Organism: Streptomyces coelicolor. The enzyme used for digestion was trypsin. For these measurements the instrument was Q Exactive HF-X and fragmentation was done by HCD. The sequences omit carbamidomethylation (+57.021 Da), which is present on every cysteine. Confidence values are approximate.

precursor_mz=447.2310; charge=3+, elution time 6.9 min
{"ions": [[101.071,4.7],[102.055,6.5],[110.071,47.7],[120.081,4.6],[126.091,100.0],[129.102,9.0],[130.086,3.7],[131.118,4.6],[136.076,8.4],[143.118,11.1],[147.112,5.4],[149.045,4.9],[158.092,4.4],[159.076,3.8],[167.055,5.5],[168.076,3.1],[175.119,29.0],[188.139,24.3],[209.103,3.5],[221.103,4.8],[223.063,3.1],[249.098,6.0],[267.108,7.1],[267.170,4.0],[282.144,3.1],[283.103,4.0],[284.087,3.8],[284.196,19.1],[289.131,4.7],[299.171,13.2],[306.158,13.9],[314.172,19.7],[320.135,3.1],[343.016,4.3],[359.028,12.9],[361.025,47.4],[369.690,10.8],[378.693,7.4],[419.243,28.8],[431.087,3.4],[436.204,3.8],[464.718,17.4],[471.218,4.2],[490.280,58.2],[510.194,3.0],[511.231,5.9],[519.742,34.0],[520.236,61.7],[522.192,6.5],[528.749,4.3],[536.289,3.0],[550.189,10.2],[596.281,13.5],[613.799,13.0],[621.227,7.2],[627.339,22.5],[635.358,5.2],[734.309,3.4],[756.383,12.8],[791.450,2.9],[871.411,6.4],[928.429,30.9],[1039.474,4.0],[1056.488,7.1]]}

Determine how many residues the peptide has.
A total of 11 residues.

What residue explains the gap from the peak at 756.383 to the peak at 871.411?
Observed difference: 115.028. Matching residue: aspartate (D). Residue mass: 115.027.

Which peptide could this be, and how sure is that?
IK(+42.01)QGDEHALMR (confidence 99%)

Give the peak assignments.
y1 (175.119); y2 (306.158); y3 (419.243); y4 (490.280); y5 (627.339); y5^2+ (314.172); y6 (756.383); y6^2+ (378.693); y7 (871.411); y7^2+ (436.204); y8 (928.429); y8^2+ (464.718); y9 (1056.488); y9^2+ (528.749); y10^2+ (613.799); b2 (284.196); y1-NH3 (158.092); y2-NH3 (289.131); y6-H2O^2+ (369.690); y9-H2O^2+ (519.742); y9-NH3^2+ (520.236); b2-NH3 (267.170); HA internal (209.103); EH-H2O internal (249.098); EH internal (267.108); K(+42.01)Q internal (299.171); K(+42.01)QGD internal (471.218); Imm-Q (101.071); Imm-E (102.055); Imm-H (110.071); Imm-K(ac)-NH3 (126.091); Imm-K(ac) (143.118)

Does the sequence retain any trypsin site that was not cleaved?
Zero missed sites.

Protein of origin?
Stress response protein (SCO3727, Q9L0X7), residues 179 to 189.

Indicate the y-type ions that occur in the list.
y1, y2, y3, y4, y5, y6, y7, y8, y9 and y10.

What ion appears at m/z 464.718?
m/z 464.718 is identified as y8^2+, representing the last 8 residues (GDEHALMR), charge 2+.